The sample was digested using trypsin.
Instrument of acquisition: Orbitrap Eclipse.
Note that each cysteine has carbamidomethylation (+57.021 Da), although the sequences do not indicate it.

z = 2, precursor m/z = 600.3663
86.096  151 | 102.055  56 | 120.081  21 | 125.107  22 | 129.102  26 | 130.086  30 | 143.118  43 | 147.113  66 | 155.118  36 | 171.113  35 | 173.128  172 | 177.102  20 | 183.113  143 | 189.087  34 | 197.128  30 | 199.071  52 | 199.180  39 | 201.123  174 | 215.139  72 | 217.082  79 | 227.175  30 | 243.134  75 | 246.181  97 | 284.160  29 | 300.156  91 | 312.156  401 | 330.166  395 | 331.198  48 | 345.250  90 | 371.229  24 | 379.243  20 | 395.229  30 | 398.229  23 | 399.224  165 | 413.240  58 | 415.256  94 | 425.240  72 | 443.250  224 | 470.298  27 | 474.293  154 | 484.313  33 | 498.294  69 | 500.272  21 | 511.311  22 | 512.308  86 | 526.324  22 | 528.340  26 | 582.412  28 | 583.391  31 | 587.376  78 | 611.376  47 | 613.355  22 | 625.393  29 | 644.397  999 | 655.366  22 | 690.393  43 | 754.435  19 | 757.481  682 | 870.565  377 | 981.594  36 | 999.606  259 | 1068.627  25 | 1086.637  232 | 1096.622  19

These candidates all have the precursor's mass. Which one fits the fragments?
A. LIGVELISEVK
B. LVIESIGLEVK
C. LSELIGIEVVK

Answer: C, LSELIGIEVVK.

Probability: 0.99
Assignments: 147.113 [y1]; 246.181 [y2]; 345.250 [y3]; 474.293 [y4]; 587.376 [y5]; 644.397 [y6]; 757.481 [y7]; 379.243 [y7 2+]; 870.565 [y8]; 999.606 [y9]; 1086.637 [y10]; 201.123 [b2]; 330.166 [b3]; 443.250 [b4]; 613.355 [b6]; 129.102 [y1-H2O]; 130.086 [y1-NH3]; 981.594 [y9-H2O]; 1068.627 [y10-H2O]; 183.113 [b2-H2O]; 312.156 [b3-H2O]; 425.240 [b4-H2O]; 173.128 [a2]; 415.256 [a4]; 143.118 [internal IG-CO]; 171.113 [internal IG]; 189.087 [internal SE-CO]; 199.071 [internal SE-H2O]; 199.180 [internal LI-CO]; 215.139 [internal EL-CO]; 217.082 [internal SE]; 227.175 [internal LI]; 243.134 [internal EL]; 300.156 [internal GIE]; 399.224 [internal GIEV]; 413.240 [internal ELIG]; 86.096 [imm(L/I)]; 102.055 [imm(E)]